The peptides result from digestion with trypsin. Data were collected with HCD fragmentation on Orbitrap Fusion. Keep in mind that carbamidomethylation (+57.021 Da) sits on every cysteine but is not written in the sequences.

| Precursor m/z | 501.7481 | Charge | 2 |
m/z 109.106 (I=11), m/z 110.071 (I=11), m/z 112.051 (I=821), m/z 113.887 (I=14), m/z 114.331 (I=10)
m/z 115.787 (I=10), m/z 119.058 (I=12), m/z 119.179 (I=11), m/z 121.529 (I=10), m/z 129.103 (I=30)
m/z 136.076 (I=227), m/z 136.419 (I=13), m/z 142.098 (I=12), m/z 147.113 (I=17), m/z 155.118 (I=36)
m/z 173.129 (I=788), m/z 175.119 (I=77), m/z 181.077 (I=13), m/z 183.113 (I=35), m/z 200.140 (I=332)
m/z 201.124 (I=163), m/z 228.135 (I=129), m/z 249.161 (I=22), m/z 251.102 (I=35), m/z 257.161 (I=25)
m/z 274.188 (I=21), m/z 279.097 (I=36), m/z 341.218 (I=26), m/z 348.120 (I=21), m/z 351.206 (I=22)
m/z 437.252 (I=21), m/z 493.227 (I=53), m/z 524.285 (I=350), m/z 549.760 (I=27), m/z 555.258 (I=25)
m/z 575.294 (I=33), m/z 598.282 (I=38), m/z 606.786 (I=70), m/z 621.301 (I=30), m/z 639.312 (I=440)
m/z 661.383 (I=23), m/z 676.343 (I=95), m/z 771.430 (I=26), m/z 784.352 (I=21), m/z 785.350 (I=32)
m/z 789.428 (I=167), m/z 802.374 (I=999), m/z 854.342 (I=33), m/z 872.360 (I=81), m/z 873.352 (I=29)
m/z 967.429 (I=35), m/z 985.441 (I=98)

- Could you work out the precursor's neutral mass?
  1001.482 Da [(m/z − 1.00728) × 2].

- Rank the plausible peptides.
  SLYDSYVR - 99%

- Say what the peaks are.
  802.374 y6+
173.129 a2+
639.312 y5+
524.285 y4+
136.076 imm. Y
201.124 b2+
175.119 y1+
279.097 internal YD
183.113 b2-H2O+
251.102 internal SY
785.350 y6-NH3+
621.301 y5-H2O+
257.161 y2-NH3+
437.252 y3+
274.188 y2+

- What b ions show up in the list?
  b2.

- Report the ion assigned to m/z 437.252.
  Ion: y3+. m/z: 437.252. Corresponds to the last 3 residues (YVR), charge 1+.

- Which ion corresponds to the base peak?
  Ion y6+ is the peak at m/z 802.374: the last 6 residues (YDSYVR), charge 1+.

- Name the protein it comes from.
  Type I restriction enzyme EcoKI subunit R (FEAC_25670, A0A0D8FR45), residues 1032 to 1039.